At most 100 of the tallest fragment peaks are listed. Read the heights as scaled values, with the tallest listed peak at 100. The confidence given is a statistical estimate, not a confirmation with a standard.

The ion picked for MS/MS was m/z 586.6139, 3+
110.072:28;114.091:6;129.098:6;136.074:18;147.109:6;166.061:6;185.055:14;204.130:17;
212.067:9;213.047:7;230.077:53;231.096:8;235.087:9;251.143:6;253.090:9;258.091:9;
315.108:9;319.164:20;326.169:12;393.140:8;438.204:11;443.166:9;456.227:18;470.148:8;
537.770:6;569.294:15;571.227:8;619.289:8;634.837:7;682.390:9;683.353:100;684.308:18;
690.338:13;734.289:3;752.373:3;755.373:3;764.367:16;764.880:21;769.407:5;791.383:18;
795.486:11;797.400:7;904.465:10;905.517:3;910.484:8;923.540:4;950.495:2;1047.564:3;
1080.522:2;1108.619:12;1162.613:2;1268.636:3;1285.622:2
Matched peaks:
- 319.164: y(3)
- 456.227: y(4)
- 569.294: y(5)
- 682.390: y(6)
- 795.486: y(7)
- 923.540: y(8)
- 1108.619: y(10)
- 1268.636: y(11)
- 634.837: y(11)(2+)
- 683.353: y(12)(2+)
- 764.880: y(13)(2+)
- 230.077: b(2)
- 393.140: b(3)
- 212.067: b(2)-18
- 213.047: b(2)-17
- 258.091: internal PC[+57.0215]
- 110.072: Imm-H
- 136.074: Imm-Y
Shortlist:
- DNYPC[+57.0215]GQQLLIHN[+0.9840]GK, probability 99%
PTMs: carbamidomethylation on C5 and deamidation on N13 | Elemental formula: C75H116N22O25S | Precursor error: -0.2 ppm | Bonds covered: 10 of 14 | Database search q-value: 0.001 | Residues the ladder does not order: D1-N2, G6-Q7, N13-K15

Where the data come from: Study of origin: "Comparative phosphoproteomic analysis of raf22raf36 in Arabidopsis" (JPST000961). The origin of the sample is Arabidopsis thaliana. The study examines how the Raf-like kinases Raf36 and Raf22, which act downstream of SnRK2 kinases, shape abscisic acid (ABA) signalling in Arabidopsis. Phosphoproteomes of wild-type and raf22raf36-1 double mutant plants were compared to find proteins phosphorylated downstream of these kinases. The peptides result from digestion with trypsin. Instrument = TripleTOF 5600.